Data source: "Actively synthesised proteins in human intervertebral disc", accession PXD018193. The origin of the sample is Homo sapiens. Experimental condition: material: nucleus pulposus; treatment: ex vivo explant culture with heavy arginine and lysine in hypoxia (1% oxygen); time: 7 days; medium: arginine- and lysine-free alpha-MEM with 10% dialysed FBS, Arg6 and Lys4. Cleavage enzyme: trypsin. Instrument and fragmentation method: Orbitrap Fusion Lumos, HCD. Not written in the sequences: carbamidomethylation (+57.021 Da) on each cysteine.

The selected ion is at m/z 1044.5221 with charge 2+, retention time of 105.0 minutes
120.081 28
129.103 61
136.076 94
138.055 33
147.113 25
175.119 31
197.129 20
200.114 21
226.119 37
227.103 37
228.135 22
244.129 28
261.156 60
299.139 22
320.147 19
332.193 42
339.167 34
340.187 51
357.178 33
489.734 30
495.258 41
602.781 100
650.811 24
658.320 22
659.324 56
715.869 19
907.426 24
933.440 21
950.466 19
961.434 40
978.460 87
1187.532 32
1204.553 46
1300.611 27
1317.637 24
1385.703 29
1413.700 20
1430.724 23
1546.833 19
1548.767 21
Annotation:
immonium F: 120.081
y1-H2O: 129.103
immonium Y: 136.076
y1: 147.113
b1: 200.114
internal PE: 227.103
y2-NH3: 244.129
y2: 261.156
b2-NH3: 320.147
y3: 332.193
internal PEL: 340.187
y4: 495.258
b9++: 602.781
b10-NH3++: 650.811
y5: 658.320
b10++: 659.324
b11++: 715.869
b6: 907.426
a7: 950.466
b7-NH3: 961.434
b7: 978.460
b9-NH3: 1187.532
b9: 1204.553
b10-NH3: 1300.611
b10: 1317.637
b11-NH3: 1413.700
b11: 1430.724
Interpretation: [Carbamyl]-RHPYFYAPELLYYANK - 30%